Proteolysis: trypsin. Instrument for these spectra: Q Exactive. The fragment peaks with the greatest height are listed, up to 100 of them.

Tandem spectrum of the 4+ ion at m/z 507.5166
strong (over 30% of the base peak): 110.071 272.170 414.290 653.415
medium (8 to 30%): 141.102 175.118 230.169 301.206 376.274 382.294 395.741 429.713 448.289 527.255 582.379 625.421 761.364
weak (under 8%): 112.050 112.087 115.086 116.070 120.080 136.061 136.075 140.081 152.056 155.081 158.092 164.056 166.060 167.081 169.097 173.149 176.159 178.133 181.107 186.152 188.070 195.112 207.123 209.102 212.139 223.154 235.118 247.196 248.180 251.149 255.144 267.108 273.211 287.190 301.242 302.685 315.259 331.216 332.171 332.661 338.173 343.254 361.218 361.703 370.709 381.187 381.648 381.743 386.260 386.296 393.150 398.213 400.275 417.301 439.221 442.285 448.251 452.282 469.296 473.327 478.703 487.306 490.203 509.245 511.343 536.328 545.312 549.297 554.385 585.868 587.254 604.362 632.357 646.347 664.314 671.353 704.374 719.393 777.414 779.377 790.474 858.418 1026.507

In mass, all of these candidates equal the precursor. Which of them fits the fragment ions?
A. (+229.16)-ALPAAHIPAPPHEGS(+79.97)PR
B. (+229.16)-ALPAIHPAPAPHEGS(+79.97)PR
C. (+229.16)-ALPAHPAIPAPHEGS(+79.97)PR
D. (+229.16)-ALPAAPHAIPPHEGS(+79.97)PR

Selected: A, (+229.16)-ALPAAHIPAPPHEGS(+79.97)PR.

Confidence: secure, 99%
Annotation:
| m/z | ion |
|---|---|
| 110.07 | imm(H) |
| 112.09 | imm(R-NH3) |
| 141.10 | int PA-CO |
| 158.09 | y1-NH3 |
| 169.10 | int PA |
| 175.12 | y1 |
| 181.11 | int AH-CO |
| 195.11 | int PP |
| 207.12 | int PH-CO |
| 209.10 | int AH |
| 223.15 | int HI-CO |
| 230.17 | whole tag |
| 235.12 | int PH |
| 251.15 | int HI |
| 255.14 | y2-NH3 |
| 267.11 | int HE |
| 272.17 | y2 |
| 273.21 | a1 |
| 301.21 | b1 |
| 332.17 | int PPH |
| 332.66 | y6-H3PO4 2+ |
| 381.19 | y7-H3PO4 2+ |
| 381.65 | y6 2+ |
| 386.30 | a2 |
| 395.74 | b6 2+ |
| 398.21 | y4-H3PO4 |
| 414.29 | b2 |
| 429.71 | y8-H3PO4 2+ |
| 452.28 | b7 2+ |
| 478.70 | y8 2+ |
| 511.34 | b3 |
| 527.26 | y5-H3PO4 |
| 536.33 | b9 2+ |
| 554.39 | a4 |
| 582.38 | b4 |
| 625.42 | a5 |
| 653.42 | b5 |
| 664.31 | y6-H3PO4 |
| 761.36 | y7-H3PO4 |
| 790.47 | b6 |
| 858.42 | y8-H3PO4 |
| 1026.51 | y10-H3PO4 |